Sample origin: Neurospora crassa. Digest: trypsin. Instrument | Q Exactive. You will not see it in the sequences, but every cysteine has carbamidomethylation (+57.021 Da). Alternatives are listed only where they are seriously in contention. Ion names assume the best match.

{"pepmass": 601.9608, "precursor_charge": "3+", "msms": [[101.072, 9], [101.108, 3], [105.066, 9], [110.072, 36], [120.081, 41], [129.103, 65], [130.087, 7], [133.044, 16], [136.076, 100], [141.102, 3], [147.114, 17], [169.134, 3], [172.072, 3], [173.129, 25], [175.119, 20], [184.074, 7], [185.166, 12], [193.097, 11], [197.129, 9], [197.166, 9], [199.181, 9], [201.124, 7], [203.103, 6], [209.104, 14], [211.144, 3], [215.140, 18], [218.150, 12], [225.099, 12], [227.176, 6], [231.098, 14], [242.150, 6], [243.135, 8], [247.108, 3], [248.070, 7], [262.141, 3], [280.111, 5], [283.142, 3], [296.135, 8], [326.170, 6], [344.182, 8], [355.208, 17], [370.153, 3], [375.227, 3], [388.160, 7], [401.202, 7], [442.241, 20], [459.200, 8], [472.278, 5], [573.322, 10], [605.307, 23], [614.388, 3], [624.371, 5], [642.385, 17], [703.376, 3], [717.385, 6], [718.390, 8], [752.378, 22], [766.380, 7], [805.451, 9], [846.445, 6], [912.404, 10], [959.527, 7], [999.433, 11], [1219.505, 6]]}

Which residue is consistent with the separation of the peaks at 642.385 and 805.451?
That is a gap of 163.066, so it matches tyrosine (Y) (residue mass 163.063).

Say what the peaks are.
y1 (147.114) | y2 (218.150) | y3 (355.208) | y4 (442.241) | y5 (605.307) | y6 (752.378) | y7 (912.404) | y8 (999.433) | y10 (1219.505) | b4 (472.278) | b6 (642.385) | b7 (805.451) | y1-H2O (129.103) | y1-NH3 (130.087) | y2-NH3 (201.124) | b6-H2O (624.371) | a1 (101.108) | a6 (614.388) | int. IT-H2O (197.129) | int. TE-CO (203.103) | int. HA (209.104) | int. IT (215.140) | int. SH (225.099) | int. TE (231.098) | int. EL (243.135) | int. SC (248.070) | int. SHA (296.135) | int. ITE-H2O (326.170) | int. ITE (344.182) | int. YSH-H2O (370.153) | int. YSH (388.160) | int. TELG (401.202) | int. YSHA (459.200) | imm(H) (110.072) | imm(F) (120.081) | imm(C(cam)) (133.044) | imm(Y) (136.076)

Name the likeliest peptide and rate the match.
KITELGYSCFYSHAK
Assignment confidence: very high, 99%
Competing matches: none

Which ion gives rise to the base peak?
Ion: imm(Y). m/z: 136.076. Corresponds to the immonium ion of tyrosine.

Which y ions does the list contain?
y1, y2, y3, y4, y5, y6, y7, y8 and y10.

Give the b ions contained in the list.
b4, b6 and b7.